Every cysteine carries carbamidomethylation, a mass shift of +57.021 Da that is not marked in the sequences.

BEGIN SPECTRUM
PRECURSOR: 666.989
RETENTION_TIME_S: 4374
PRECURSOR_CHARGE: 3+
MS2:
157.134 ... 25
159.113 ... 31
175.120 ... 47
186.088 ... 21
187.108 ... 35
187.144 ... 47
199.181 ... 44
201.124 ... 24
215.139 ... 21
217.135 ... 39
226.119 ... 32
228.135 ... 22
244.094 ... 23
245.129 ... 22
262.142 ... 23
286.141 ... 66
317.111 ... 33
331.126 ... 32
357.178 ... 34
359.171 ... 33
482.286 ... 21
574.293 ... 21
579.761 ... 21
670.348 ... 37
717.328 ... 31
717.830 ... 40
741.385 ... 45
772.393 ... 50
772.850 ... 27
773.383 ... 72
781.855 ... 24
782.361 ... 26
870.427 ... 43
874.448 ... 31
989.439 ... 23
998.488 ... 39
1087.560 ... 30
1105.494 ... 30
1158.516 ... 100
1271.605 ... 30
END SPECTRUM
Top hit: VSGADINAICQEAGMHAVR, 99%
Mods: only the fixed ones
Molecular formula: C81H135N27O28S2
Bond coverage: 9 of 18
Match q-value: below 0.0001
From protein: 26S proteasome regulatory subunit 6B (732870, Q1HQC6)
Residues: 367-385
Precursor neutral mass: 1997.945 Da
Order not fixed by the main ion series: V1-S2, G3-A8, G14-M15, H16-V18
Peaks accounted for: 159.113 -> a2 | 175.120 -> y1 | 187.108 -> b2 | 226.119 -> b3-H2O | 244.094 -> int. GAD | 331.126 -> int. SGAD | 357.178 -> int. GADI | 482.286 -> y4 | 579.761 -> y10^2 | 670.348 -> y6 | 741.385 -> y7 | 870.427 -> y8 | 998.488 -> y9 | 1158.516 -> y10 | 1271.605 -> y11

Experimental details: Biological source: Bombyx mori. Recorded for this sample: material: whole animal; time: pupa, day 3 post-pupation; stage: pupa. Protease: trypsin. Tandem mass spectra were obtained on Orbitrap Exploris 480 by means of HCD fragmentation.